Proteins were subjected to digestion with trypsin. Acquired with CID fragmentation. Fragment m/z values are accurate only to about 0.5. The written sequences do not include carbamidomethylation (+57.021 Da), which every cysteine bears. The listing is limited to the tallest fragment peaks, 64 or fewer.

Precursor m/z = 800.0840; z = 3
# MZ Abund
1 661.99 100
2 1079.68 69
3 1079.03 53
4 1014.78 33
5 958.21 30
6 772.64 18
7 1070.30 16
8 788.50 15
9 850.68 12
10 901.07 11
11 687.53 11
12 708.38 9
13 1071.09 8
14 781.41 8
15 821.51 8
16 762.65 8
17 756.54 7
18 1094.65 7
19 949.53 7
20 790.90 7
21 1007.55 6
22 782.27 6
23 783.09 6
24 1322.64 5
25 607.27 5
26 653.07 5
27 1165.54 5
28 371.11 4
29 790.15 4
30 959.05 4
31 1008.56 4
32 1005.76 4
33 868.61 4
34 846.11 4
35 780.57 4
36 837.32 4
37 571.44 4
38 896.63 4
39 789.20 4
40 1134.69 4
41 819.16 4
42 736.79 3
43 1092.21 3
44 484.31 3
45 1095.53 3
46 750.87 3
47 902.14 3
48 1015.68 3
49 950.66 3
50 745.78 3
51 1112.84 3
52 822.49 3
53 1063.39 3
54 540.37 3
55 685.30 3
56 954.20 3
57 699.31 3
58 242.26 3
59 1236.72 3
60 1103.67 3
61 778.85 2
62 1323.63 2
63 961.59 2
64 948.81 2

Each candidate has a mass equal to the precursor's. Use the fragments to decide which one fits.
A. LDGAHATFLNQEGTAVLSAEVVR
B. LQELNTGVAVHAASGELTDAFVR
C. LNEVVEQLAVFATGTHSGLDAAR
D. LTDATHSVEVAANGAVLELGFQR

B

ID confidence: very high
Interpreted peaks: 607.27 = y5, 708.38 = y6, 821.51 = y7, 1094.65 = y10, 1165.54 = y11, 1236.72 = y12, 772.64 = y15^2+, 850.68 = y17^2+, 901.07 = y18^2+, 958.21 = y19^2+, 1014.78 = y20^2+, 1079.03 = y21^2+, 242.26 = b2, 484.31 = b4, 699.31 = b6, 653.07 = b13^2+, 846.11 = b17^2+, 896.63 = b18^2+, 954.20 = b19^2+, 1070.30 = y21-H2O^2+, 687.53 = y13^2+ or b14-H2O^2+, 822.49 = y7 isotope, 1095.53 = y10 isotope